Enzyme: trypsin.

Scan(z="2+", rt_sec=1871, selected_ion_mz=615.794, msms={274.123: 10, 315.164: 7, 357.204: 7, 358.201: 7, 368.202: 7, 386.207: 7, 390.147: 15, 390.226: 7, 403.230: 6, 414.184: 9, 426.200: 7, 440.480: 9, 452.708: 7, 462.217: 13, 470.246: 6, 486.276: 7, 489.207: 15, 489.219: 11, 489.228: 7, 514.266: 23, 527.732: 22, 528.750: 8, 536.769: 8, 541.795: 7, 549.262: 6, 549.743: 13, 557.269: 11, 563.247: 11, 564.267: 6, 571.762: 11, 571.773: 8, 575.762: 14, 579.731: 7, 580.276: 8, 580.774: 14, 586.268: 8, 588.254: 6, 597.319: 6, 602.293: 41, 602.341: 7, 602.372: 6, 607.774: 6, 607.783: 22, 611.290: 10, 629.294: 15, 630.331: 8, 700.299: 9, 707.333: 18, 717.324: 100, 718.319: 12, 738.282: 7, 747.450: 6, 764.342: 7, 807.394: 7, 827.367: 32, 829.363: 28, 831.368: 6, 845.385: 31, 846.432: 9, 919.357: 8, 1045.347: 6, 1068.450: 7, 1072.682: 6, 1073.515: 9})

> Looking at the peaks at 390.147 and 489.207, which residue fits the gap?
The gap amounts to 99.060; the matching residue is valine (V) at residue mass 99.068.

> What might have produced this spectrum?
ASNLQDLVY[Phospho]K (confidence 99%)

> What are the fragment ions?
386.207 b4; 390.147 y2; 414.184 y6-H2O^2+; 489.207 y3; 514.266 b5; 571.762 y9-NH3^2+; 580.276 y9^2+; 602.293 y4; 611.290 b6-H2O; 629.294 b6; 700.299 y5-NH3; 717.324 y5; 827.367 y6-H2O; 845.385 y6

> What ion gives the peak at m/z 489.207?
m/z 489.207 is identified as y3, representing the last 3 residues (VYK), charge 1+.

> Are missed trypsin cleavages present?
Count: 0.

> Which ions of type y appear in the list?
y2, y3, y4, y5, y6 and y9.